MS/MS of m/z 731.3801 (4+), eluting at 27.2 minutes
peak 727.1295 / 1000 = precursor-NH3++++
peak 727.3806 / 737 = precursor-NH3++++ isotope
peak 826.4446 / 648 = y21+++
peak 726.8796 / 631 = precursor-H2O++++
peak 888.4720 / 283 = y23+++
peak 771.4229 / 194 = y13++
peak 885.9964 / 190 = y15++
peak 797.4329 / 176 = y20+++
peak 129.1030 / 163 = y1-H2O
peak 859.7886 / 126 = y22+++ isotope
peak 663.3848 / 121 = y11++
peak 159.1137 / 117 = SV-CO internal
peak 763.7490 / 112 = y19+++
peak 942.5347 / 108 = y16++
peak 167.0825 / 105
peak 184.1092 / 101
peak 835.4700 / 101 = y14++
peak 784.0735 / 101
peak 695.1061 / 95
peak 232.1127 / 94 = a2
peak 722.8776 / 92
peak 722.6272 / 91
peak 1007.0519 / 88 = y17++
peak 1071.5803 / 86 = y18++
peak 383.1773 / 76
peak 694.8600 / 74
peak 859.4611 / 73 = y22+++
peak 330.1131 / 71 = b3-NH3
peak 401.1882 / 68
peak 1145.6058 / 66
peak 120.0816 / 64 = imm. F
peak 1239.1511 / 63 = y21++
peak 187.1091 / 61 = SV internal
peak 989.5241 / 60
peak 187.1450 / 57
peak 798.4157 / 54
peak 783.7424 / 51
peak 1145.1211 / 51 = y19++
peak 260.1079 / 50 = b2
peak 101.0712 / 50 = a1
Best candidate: QMSVSTFEEITKSEPERSLTEPLRK
How sure: confident
Lower-ranked matches: -
Molecular formula: C125H208N34O44S
Backbone bonds with an ion: 12 of 24
Protein: Large ribosomal subunit protein uL2 (rplB, A0A8S0WLR4)
Taxon: Acididesulfobacillus acetoxydans
Neutral mass: 2921.491 Da

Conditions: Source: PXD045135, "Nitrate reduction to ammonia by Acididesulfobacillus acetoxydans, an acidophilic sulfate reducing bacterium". Taxon: Acididesulfobacillus acetoxydans. Proteolysis was carried out with trypsin. Tandem mass spectra were obtained on Orbitrap Exploris 480 by means of HCD fragmentation.